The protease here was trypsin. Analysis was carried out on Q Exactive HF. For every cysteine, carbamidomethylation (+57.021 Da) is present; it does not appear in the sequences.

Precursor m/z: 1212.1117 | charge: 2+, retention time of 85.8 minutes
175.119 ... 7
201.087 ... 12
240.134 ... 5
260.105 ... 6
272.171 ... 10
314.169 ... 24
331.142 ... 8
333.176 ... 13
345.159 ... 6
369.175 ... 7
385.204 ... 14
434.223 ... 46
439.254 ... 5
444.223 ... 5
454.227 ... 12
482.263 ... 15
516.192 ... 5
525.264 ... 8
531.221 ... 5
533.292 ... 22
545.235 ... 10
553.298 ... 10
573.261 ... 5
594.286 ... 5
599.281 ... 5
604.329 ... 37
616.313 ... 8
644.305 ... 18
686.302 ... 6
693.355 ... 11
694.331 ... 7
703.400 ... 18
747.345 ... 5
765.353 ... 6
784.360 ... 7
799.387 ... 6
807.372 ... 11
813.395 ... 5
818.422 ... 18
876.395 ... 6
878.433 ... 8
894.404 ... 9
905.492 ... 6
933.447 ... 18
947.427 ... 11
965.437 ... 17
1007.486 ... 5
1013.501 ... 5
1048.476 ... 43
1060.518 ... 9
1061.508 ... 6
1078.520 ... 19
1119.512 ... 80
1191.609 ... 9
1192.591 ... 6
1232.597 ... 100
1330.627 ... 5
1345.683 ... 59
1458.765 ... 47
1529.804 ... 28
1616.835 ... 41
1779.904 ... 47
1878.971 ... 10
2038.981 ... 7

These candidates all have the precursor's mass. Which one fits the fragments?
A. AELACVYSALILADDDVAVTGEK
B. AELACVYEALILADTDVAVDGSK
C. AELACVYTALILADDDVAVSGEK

Selected: A, AELACVYSALILADDDVAVTGEK.

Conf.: probable
Peak assignments: 201.087 = b2, 260.105 = internal-CV, 314.169 = b3, 331.142 = internal-ACV, 333.176 = y3, 345.159 = internal-LAC, 385.204 = b4, 434.223 = y4, 444.223 = internal-LACV, 533.292 = y5, 545.235 = b5, 604.329 = y6, 616.313 = a6, 644.305 = b6, 703.400 = y7, 807.372 = b7, 818.422 = y8, 876.395 = b8-H2O, 894.404 = b8, 933.447 = y9, 947.427 = b9-H2O, 965.437 = b9, 1048.476 = y10, 1060.518 = b10-H2O, 1078.520 = b10, 1119.512 = y11, 1191.609 = b11, 1232.597 = y12, 1345.683 = y13, 1458.765 = y14, 1529.804 = y15, 1616.835 = y16, 1779.904 = y17, 1878.971 = y18, 2038.981 = y19